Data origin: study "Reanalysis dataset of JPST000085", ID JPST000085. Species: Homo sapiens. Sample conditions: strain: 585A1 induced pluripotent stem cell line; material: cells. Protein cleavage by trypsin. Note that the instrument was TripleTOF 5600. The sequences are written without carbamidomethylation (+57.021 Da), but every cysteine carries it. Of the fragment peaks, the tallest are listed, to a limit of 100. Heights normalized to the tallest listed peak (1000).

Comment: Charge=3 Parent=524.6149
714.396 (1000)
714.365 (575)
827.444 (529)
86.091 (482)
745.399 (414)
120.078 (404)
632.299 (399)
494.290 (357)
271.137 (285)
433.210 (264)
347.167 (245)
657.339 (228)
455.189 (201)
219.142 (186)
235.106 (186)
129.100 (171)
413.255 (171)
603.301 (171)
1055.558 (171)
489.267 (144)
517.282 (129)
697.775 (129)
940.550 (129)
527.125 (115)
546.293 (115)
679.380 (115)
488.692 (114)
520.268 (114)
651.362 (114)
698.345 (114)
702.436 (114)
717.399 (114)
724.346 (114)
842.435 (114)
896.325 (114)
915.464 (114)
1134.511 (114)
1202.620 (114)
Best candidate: AAQFVDLLGYFSLK
Confidence in the match: probable
Formula: C76H114N16O20; Cleavages seen: 6 of 13; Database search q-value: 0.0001; Residues the ladder does not order: A1-Q3, F4-V5, G9-Y10, F11-K14
Fragment ions:
y4	494.290
y6	714.396
y8	940.550
y9	1055.558
y11^2+	651.362
b3	271.137
b5	517.282
b6	632.299
b7	745.399
imm F	120.078